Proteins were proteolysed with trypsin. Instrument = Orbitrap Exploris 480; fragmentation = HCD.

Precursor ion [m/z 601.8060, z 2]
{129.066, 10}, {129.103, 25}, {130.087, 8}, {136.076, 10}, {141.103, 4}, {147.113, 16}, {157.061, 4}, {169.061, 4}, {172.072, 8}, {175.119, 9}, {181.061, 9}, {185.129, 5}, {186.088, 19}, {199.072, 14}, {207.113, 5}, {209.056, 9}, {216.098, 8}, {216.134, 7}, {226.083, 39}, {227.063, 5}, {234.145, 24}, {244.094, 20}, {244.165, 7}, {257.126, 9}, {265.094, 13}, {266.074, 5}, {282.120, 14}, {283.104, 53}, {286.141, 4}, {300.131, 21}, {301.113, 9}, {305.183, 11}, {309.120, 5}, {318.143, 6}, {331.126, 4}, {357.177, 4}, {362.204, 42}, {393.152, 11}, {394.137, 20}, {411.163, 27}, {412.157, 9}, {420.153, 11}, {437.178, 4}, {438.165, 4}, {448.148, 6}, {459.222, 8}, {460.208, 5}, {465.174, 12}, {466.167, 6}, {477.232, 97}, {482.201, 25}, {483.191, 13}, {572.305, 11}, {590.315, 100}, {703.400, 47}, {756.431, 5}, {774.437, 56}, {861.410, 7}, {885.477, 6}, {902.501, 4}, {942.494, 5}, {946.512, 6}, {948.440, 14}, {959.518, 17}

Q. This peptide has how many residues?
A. Peptide length = 12 residues.

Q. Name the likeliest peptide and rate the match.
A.
#1 ENGQAILN[Deamidated]GASK (prob. 99%)

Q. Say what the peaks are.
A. [(590.315, "y6"), (477.232, "y5"), (774.437, "y8"), (283.104, "b3-H2O"), (703.400, "y7"), (362.204, "y4"), (226.083, "b2-H2O"), (411.163, "b4-H2O"), (482.201, "b5-H2O"), (129.103, "y1-H2O"), (234.145, "y2"), (300.131, "int. NGQ"), (244.094, "b2"), (186.088, "int. GQ"), (959.518, "y10"), (147.113, "y1"), (572.305, "y6-H2O"), (305.183, "y3"), (129.066, "int. GA"), (257.126, "int. GQA"), (301.113, "b3"), (459.222, "y5-H2O"), (130.087, "y1-NH3"), (216.098, "a2"), (172.072, "int. NG"), (216.134, "y2-H2O"), (885.477, "y9-NH3"), (460.208, "y5-NH3"), (756.431, "y8-H2O"), (942.494, "y10-NH3"), (185.129, "int. AI"), (357.177, "int. LN[Deamidated]GA"), (331.126, "int. N[Deamidated]GAS"), (286.141, "int. LN[Deamidated]G"), (902.501, "y9")]

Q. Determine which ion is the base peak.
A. That peak, m/z 590.315, is y6: the last 6 residues (LNGASK), charge 1+.

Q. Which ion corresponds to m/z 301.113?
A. The signal at m/z 301.113 corresponds to b3, namely the first 3 residues (ENG), charge 1+.

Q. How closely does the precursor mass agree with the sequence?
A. Against the calculated m/z of 601.8042, the error is +3.0 ppm.

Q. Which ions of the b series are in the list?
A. b2 and b3.